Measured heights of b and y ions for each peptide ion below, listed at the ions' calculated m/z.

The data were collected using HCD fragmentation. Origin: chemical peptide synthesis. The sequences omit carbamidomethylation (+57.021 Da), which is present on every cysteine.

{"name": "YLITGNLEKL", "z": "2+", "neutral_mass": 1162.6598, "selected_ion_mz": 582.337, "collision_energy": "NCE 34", "productMz": [132.102,260.197,277.155,389.239,390.239,491.286,502.324,616.366,673.388,774.436,775.435,887.520,1000.604], "height": [15,29,96,13,6,4,8,6,33,90,25,100,15], "annotation": ["y1","y2","b2","y3","b3","b4","y4","y5","y6","y7","b7","y8","y9"]}

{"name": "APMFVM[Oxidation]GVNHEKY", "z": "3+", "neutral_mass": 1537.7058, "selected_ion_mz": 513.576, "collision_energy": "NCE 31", "productMz": [169.097,182.081,288.642,300.138,310.176,345.664,395.198,423.709,439.219,447.206,497.227,546.274,546.761,576.278,620.295,685.815,690.321,734.342,750.331,789.389,846.410,993.446,1092.514,1239.583], "height": [69,59,6,14,37,8,10,6,16,8,49,10,61,22,100,73,39,18,6,4,43,33,14,6], "annotation": ["b2","y1","y4++","b3","y2","y5++","y6++","y7++","y3","b4","y8++","b5","y9++","y4","y10++","y11++","y5","y12++","b7","y6","y7","y8","y9","y10"]}

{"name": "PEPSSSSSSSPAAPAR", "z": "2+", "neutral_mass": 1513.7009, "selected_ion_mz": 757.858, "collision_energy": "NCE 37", "productMz": [175.119,227.103,324.155,343.209,414.246,485.283,582.336,644.810,669.368,756.400,843.432,930.464,1017.496,1104.528,1191.560,1288.613,1417.655], "height": [12,46,2,33,11,5,62,34,31,39,48,52,45,57,58,100,4], "annotation": ["y1","b2","b3","y3","y4","y5","y6","y14++","y7","y8","y9","y10","y11","y12","y13","y14","y15"]}

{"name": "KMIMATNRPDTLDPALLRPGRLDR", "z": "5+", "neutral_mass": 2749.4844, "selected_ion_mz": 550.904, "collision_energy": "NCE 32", "productMz": [175.119,260.143,357.206,373.227,403.230,421.926,460.269,473.752,504.267,531.646,630.315,632.386,689.899,692.387,712.387,726.070,749.749,793.429,796.965,831.124], "height": [27,4,1,4,1,100,2,1,2,2,2,15,2,2,1,6,13,15,1,2], "annotation": ["y1","b2","y6++","b3","y3","y11+++","y12+++","b8++","b4","y14+++","b11++","y11++","y12++","y18+++","b19+++","y19+++","y20+++","y21+++","y14++","y22+++"]}

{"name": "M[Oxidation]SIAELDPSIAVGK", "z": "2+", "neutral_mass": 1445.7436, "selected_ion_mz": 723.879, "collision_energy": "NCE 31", "productMz": [147.113,204.134,235.075,303.203,348.159,374.240,419.196,487.324,548.238,574.356,661.323,671.409,776.349,786.436,899.520,1028.562,1073.518,1099.599,1144.555,1212.683,1299.715], "height": [6,26,60,13,92,28,17,6,10,3,3,100,8,39,37,42,1,88,2,14,5], "annotation": ["y1","y2","b2","y3","b3","y4","b4","y5","b5","y6","b6","y7","b7","y8","y9","y10","b10","y11","b11","y12","y13"]}

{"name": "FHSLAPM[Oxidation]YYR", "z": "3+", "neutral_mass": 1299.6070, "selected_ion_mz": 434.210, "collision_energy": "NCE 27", "productMz": [175.119,251.126,278.648,285.135,327.174,338.182,372.167,373.171,400.692,408.689,485.251,501.246,556.288,648.281,745.334,800.376], "height": [9,2,1,33,20,19,14,100,2,2,12,75,64,23,14,2], "annotation": ["y1","y3++","b5++","b2","b6++","y2","b3","y5++","b7++","y6++","b4","y3","b5","y4","y5","b7"]}